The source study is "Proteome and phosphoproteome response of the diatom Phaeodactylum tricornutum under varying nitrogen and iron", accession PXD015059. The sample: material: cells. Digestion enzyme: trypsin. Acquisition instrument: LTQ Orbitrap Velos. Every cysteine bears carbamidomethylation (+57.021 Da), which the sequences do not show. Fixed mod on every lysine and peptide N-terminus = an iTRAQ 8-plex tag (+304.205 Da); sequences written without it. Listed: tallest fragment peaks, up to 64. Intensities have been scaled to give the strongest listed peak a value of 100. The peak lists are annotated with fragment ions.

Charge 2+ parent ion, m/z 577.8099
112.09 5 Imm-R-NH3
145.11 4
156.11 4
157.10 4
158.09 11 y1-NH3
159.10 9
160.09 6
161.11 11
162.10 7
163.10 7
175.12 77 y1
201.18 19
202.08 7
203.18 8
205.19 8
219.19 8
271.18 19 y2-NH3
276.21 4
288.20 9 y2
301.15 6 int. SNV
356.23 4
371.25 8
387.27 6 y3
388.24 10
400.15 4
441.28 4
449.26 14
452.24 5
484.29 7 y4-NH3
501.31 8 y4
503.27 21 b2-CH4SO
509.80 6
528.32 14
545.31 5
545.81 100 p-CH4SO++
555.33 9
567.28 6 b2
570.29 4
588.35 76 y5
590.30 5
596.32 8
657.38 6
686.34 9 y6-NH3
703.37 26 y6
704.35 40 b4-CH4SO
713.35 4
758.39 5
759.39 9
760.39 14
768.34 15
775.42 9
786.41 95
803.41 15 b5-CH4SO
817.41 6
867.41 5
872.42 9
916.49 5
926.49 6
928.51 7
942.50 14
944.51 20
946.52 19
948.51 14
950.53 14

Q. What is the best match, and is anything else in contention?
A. M[Oxidation]DSNVLR (confidence 0.99)

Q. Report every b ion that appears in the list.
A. b2.

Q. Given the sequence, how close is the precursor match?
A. By calculation the m/z is 577.8107, which means an error of -1.4 ppm.

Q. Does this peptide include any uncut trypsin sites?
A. It has none.

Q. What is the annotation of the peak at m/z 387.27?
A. The ion observed at m/z 387.27 is y3. It represents the last 3 residues (VLR), charge 1+.